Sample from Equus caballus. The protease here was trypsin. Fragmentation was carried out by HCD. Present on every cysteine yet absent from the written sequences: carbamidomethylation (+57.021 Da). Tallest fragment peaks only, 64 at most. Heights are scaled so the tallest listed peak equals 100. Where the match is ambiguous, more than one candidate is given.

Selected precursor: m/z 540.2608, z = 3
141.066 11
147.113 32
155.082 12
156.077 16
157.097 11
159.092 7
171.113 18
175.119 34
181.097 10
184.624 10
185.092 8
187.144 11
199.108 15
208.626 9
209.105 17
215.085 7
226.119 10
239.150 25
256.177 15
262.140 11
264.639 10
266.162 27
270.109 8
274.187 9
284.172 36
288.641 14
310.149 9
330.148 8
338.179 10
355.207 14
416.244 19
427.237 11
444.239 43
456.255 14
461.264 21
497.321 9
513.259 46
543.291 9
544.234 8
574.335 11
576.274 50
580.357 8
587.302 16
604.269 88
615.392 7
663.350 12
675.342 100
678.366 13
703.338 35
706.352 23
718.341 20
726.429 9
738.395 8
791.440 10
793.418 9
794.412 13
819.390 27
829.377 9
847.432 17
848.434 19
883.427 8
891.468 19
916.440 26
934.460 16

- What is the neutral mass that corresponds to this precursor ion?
  That works out to 1617.761 Da: (m/z − 1.00728) × 3.

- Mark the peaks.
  {"y1": 147.113, "y2": 284.172, "y3": 355.207, "y4": 456.255, "y5": 587.302, "y6": 718.341, "y7": 819.390, "y8": 916.440, "b2": 256.177, "b4": 444.239, "b5": 604.269, "b6": 703.338, "y2-H2O": 266.162, "y3-NH3": 338.179, "b2-NH3": 239.150, "b8-H2O": 883.427, "a4": 416.244, "a5": 576.274, "a6": 675.342, "internal-TAH": 310.149, "internal-PTM": 330.148}

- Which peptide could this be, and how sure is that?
  VRGMCVPTMMTAHK 99%